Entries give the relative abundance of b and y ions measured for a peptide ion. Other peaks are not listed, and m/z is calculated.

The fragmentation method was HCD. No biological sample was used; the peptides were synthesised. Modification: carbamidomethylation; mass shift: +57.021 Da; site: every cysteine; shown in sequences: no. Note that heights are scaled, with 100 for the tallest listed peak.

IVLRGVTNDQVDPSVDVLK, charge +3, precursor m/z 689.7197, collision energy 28
147.113 2 y1
213.160 20 b2
260.197 4 y2
326.244 1 b3
359.265 6 y3
379.226 33 y7++
436.740 7 y8++
474.292 7 y4
482.345 4 b4
484.780 25 b9++
548.809 23 b10++
573.361 2 y5
598.343 11 b11++
638.435 23 b6
655.857 4 b12++
660.393 9 y6
739.482 13 b7
757.445 100 y7
853.525 15 b8
872.472 88 y8
928.000 6 y17++
968.552 26 b9
971.541 31 y9
1096.611 27 b10
1099.599 5 y10
1195.679 5 b11
1310.706 7 b12

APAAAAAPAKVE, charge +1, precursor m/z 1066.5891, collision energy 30
169.097 10 b2
240.134 22 b3
311.171 38 b4
375.224 13 y3
382.208 46 b5
446.261 4 y4
453.246 91 b6
524.283 75 b7
543.314 100 y5
614.351 31 y6
621.336 8 b8
685.388 7 y7
692.373 9 b9
756.425 10 y8
820.468 13 b10
827.462 7 y9
898.499 4 y10
919.536 33 b11
995.552 4 y11

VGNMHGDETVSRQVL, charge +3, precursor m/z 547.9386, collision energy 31
132.102 25 y1
157.097 10 b2
231.170 3 y2
271.140 4 b3
356.148 4 b7++
515.330 9 y4
539.240 8 b5
602.362 100 y5
620.818 16 y11++
642.294 11 b12++
686.338 3 y12++
701.430 37 y6
706.323 78 b13++
711.288 5 b7
743.359 19 y13++
755.857 31 b14++
771.870 83 y14++
802.478 12 y7
840.331 14 b8
931.521 4 y8
941.378 24 b9
1103.569 8 y10